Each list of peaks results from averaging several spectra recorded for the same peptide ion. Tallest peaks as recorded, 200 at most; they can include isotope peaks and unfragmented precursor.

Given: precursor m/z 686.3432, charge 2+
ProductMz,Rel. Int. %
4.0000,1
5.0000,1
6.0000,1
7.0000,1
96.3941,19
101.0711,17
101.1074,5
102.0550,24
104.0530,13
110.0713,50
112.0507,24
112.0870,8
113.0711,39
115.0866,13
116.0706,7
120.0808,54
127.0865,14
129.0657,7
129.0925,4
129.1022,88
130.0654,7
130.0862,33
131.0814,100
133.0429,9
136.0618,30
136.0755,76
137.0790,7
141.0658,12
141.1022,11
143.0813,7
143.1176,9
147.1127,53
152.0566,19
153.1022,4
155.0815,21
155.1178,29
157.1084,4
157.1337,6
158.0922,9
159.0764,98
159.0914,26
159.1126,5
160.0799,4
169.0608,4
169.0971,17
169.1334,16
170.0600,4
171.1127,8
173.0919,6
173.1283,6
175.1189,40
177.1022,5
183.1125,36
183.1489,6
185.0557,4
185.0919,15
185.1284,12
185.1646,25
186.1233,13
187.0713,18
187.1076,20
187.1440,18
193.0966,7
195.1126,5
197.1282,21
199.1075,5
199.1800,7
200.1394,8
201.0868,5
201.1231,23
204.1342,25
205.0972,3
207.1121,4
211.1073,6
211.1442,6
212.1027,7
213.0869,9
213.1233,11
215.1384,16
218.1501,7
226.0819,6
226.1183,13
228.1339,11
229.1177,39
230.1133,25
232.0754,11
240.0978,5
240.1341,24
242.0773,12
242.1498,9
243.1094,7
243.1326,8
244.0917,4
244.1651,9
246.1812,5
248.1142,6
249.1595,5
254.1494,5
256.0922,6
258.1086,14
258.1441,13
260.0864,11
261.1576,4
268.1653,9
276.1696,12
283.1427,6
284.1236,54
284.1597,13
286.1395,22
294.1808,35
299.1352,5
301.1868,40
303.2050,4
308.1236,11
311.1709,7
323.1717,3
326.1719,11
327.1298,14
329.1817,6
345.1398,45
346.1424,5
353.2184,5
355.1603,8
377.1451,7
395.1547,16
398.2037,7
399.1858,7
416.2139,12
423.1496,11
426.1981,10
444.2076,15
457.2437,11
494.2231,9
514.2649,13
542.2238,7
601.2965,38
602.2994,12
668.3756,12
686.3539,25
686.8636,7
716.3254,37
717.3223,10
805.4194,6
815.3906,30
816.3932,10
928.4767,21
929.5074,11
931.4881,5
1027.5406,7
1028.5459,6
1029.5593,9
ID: SAADVIVN(deam)SGYFK, 99%
Molecular formula: C62H94N14O21
Explained intensity: 42%
Protein: Citrate lyase alpha chain (citF, P75726)
Residues the ladder does not order: S1-A2
Identified fragments:
K immonium: 101.11
F immonium: 120.08
y(1)-18: 129.10
y(1)-17: 130.09
a(2): 131.08
Y immonium: 136.08
Y immonium 13C: 137.08
b(2)-18: 141.07
y(1): 147.11
b(2): 159.08
b(2) 13C: 160.08
b(3)-18: 212.10
b(3): 230.11
N(deam)SG-18 internal: 242.08
AAD internal: 258.11
N(deam)SG internal: 260.09
y(2)-18: 276.17
ADV internal: 286.14
y(2): 294.18
SGY internal: 308.12
b(4)-18: 327.13
b(4): 345.14
b(4) 13C: 346.14
a(5): 416.21
N(deam)SGY internal: 423.15
b(5)-18: 426.20
b(5): 444.21
y(3): 457.24
y(4): 514.26
y(5): 601.30
y(5) 13C: 602.30
y(6): 716.33
y(6) 13C: 717.32
y(7): 815.39
y(7) 13C: 816.39
y(8): 928.48
y(9): 1027.54
y(9) 13C: 1028.55

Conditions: This sample is of Escherichia coli origin. The fragmentation method was HCD.